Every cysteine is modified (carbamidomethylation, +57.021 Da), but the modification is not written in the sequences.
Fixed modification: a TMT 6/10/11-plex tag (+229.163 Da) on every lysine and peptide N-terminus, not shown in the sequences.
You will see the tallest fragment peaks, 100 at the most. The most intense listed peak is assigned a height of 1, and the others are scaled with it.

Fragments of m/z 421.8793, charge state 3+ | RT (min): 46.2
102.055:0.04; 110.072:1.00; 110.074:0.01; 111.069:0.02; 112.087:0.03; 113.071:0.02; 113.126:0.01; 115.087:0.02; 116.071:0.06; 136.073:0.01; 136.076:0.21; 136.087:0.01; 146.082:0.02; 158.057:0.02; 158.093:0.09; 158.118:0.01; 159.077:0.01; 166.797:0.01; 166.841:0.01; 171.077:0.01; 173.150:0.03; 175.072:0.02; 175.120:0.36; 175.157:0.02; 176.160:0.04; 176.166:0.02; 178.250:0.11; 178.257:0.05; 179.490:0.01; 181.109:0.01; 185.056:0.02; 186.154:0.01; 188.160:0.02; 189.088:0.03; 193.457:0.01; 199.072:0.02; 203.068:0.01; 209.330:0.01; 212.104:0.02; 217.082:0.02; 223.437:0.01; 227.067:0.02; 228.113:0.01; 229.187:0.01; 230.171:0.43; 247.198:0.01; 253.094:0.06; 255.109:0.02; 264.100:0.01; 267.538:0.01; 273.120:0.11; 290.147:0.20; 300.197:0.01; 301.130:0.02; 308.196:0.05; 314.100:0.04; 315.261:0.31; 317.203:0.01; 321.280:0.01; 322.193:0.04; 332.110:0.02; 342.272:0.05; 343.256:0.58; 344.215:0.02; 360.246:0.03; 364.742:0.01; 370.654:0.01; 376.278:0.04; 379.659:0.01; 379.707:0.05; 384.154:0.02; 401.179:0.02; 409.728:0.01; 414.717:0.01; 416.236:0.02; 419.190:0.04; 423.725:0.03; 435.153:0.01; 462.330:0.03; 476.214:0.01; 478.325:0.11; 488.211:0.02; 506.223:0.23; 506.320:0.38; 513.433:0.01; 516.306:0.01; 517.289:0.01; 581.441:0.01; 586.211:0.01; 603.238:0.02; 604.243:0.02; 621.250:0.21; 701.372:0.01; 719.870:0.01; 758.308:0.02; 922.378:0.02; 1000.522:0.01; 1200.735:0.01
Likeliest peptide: IYHDSEDR (prob. 99%)
Mods: only the fixed ones
Monoisotopic mass: 1262.6094 Da
Precursor error: +5.3 ppm
Backbone bonds with an ion: 7 of 7
Protein match: RNA binding S1 domain protein (Dhaf_2903, B8FYK3)
Residues: 54-61
Protein's organism: Desulfitobacterium hafniense
Specificity: one end was not made by the enzyme
Interpreted peaks:
mz,ion
102.055,Imm-E
110.072,Imm-H
112.087,Imm-R-17
136.076,Imm-Y
158.093,y1-17
175.072,int. DS-28
175.120,y1
185.056,int. DS-18
189.088,int. SE-28
199.072,int. SE-18
203.068,int. DS
217.082,int. SE
230.171,tag ion
253.094,int. HD
273.120,y2-17
290.147,y2
301.130,int. YH
314.100,int. DSE-18
315.261,a1
322.193,b3(2+)
332.110,int. DSE
343.256,b1
370.654,y6-18(2+)
379.659,y6(2+)
379.707,b4(2+)
401.179,y3-18
419.190,y3
478.325,a2
488.211,y4-18
506.223,y4
506.320,b2
603.238,y5-18
621.250,y5
758.308,y6

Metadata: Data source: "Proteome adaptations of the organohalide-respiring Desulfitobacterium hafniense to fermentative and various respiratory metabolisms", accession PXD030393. Biological source: Desulfitobacterium hafniense DCB-2. Recorded for this sample: strain: DCB-2; material: cells; extract: OFF-Gel peptide fraction; fraction: 02. Digestion of the proteins employed trypsin. MS2 spectra: HCD, acquired on Orbitrap Fusion Lumos.